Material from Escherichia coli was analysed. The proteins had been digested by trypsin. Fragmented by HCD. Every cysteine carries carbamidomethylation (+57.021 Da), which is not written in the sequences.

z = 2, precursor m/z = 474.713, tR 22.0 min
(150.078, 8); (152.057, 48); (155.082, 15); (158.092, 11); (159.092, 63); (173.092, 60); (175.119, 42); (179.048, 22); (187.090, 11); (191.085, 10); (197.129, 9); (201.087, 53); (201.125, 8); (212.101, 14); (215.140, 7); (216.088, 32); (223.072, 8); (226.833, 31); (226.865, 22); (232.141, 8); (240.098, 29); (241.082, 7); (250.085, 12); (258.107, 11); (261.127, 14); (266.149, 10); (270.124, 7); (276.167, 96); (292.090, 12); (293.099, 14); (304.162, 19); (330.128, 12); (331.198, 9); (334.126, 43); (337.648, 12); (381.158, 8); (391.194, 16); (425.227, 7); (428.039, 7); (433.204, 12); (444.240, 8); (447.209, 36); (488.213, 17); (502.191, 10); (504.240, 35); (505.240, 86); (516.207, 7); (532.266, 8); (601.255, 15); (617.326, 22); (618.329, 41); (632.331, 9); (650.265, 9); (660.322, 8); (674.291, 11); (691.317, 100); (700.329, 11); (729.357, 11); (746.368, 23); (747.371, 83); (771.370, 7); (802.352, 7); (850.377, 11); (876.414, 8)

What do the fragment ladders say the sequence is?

In neutral form, the 2+ precursor at m/z 474.713 has a mass of 947.411 Da.

The y series goes from the C-terminus, and its starting value is water plus a proton (19.018):
y1 175.119: +156.101 = R
y2 276.167: +101.048 = T
y3 391.194: +115.027 = D
y4 505.240: +114.046 = N
y5 691.317: +186.077 = W
From the last y ion up to MH+: 257.10 = maybe A + W, or C(+57.02) + P, or E + Q; order not shown

From these steps alone: [257.10]WNDTR.

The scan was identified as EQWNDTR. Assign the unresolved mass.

The gap of 257.10 is EQ, calculated 257.101.
Peptide mass: 947.410 Da (calculated).

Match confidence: 0.99
Peak assignments: y1+ 175.119, y2+ 276.167, y3+ 391.194, y4+ 505.240, y5+ 691.317, b2+ 258.107, y1-NH3+ 158.092, y4-NH3+ 488.213, y5-NH3+ 674.291, y5-NH3++ 337.648, y6-NH3+ 802.352, b2-H2O+ 240.098, b2-NH3+ 241.082, imm W 159.092